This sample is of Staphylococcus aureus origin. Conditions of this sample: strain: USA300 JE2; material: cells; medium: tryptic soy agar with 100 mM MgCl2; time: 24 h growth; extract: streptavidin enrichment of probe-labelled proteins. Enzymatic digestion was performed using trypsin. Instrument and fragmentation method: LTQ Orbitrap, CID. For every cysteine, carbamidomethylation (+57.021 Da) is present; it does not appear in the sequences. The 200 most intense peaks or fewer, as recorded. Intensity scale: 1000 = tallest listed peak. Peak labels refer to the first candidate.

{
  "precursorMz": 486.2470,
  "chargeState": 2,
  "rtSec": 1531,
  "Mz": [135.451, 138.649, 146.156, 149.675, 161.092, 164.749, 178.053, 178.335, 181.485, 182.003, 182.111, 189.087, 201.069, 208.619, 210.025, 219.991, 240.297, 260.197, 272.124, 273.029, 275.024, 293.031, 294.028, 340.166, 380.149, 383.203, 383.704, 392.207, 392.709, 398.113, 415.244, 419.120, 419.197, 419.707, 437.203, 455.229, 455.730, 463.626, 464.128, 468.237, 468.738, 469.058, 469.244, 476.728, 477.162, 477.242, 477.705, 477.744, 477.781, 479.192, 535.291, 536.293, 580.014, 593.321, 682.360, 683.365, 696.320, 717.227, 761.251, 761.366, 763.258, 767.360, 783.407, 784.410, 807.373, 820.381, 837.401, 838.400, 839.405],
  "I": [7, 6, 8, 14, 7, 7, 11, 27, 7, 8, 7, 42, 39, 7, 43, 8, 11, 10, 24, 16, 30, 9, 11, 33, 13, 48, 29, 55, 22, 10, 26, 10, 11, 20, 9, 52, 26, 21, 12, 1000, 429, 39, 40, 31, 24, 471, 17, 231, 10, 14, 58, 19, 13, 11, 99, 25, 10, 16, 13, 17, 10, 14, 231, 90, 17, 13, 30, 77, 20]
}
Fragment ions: 260.197: y2 +LK; 535.291: y5 +GSM; 682.360: y6 +F; 783.407: y7 +T; 392.207: y7++; 189.087: b2 +ST; 437.203: b4 +TF; 383.203: y7-H2O++; 272.124: b3-H2O; 807.373: b8-H2O; 161.092: a2; 477.242: precursor-H2O++; 383.704: y7-H2O++ 13C; 392.709: y7++ 13C; 477.744: precursor-H2O++ 13C; 536.293: y5 13C; 683.365: y6 13C; 784.410: y7 13C
Sequence: STTFGSMLK, medium
Measured neutral mass: 970.479 Da